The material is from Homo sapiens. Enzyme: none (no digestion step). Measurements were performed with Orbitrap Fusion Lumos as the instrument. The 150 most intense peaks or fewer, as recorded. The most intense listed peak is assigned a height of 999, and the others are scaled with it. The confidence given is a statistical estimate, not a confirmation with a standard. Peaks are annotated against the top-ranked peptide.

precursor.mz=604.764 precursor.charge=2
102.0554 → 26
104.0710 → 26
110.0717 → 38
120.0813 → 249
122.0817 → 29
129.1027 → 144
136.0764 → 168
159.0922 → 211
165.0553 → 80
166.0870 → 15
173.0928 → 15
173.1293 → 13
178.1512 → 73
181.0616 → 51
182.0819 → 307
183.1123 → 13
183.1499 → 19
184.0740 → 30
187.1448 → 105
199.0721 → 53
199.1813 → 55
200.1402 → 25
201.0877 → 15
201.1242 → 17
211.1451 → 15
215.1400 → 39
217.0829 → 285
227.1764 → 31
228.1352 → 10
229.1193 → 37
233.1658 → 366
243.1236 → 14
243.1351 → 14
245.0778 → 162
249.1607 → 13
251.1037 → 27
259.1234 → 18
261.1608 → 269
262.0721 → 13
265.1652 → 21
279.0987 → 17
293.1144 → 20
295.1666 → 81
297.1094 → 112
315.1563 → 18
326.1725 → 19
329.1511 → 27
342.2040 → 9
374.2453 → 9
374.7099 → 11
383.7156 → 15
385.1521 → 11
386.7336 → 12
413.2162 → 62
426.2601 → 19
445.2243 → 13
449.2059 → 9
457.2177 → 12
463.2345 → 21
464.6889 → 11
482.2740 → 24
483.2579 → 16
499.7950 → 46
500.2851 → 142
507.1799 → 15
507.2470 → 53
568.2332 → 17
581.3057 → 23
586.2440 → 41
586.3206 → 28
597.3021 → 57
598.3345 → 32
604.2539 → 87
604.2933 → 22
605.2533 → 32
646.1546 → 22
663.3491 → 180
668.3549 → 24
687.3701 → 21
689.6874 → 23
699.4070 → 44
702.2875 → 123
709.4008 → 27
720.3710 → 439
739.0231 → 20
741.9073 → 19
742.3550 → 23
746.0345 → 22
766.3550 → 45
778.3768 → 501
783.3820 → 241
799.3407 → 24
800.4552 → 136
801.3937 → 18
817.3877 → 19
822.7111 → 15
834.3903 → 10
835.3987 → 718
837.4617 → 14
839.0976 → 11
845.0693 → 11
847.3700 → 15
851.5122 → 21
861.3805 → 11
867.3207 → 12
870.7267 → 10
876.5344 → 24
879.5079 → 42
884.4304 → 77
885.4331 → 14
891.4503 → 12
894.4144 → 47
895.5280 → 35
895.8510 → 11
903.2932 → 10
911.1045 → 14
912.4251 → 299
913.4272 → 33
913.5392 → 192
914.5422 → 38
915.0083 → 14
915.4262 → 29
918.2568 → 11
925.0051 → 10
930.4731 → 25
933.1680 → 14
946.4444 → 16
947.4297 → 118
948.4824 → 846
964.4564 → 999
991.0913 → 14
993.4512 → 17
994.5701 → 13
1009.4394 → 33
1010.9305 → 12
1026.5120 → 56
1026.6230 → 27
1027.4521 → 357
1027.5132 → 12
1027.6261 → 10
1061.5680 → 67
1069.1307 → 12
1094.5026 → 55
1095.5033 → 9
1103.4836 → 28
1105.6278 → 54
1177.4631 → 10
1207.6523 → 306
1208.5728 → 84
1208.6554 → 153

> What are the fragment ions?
{"182.0819": "y_1 +Y", "297.1094": "y_2 +D", "507.2470": "y_4 +PL", "663.3491": "y_5 +R", "778.3768": "y_6 +D", "964.4564": "y_7 +W", "245.0778": "b_2 +DE", "702.2875": "b_5 +WDR", "799.3407": "b_6 +P", "912.4251": "b_7 +L", "1027.4521": "b_8 +D", "279.0987": "y_2-18", "946.4444": "y_7-18", "947.4297": "y_7-17", "894.4144": "b_7-18", "1009.4394": "b_8-18", "217.0829": "a_2", "884.4304": "a_7", "326.1725": "internal PLD", "482.2740": "internal DRPL", "102.0554": "immonium E", "136.0764": "immonium Y", "159.0922": "immonium W", "885.4331": "a_7 M+1", "913.4272": "b_7 M+1"}

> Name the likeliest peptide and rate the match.
* DEWDRPLDY [confident]

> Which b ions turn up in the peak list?
b2, b5, b6, b7 and b8.